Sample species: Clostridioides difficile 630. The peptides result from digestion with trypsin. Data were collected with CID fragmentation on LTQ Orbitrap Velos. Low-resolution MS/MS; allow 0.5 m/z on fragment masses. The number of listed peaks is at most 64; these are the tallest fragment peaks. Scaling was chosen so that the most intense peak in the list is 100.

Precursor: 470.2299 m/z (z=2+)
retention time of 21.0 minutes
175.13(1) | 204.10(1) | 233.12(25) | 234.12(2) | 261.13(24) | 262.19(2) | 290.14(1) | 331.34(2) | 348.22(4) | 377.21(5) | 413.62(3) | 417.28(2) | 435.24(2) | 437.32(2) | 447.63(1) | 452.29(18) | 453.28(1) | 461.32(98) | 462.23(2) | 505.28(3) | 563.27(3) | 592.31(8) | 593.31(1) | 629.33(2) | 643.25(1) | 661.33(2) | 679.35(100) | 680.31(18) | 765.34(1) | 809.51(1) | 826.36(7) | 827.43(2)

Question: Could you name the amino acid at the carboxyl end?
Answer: Arginine, written R.

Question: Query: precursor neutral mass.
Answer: 938.445 Da [(m/z − 1.00728) × 2].

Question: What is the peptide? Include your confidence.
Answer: IFSSQSDR (near certain, 99%)

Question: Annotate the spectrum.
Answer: y1 = 175.13, a2 = 233.12, b2 = 261.13, y2 = 290.14, b3 = 348.22, y3 = 377.21, y7++ = 413.62, b4 = 435.24, parent-H2O++ = 461.32, y4 = 505.28, b5 = 563.27, y5 = 592.31, y5 isotope = 593.31, y6-H2O = 661.33, y6 = 679.35, y6 isotope = 680.31, b7 = 765.34, y7 = 826.36, y7 isotope = 827.43

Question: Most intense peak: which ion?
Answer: Peak at m/z 679.35, assigned y6: the last 6 residues (SSQSDR), charge 1+.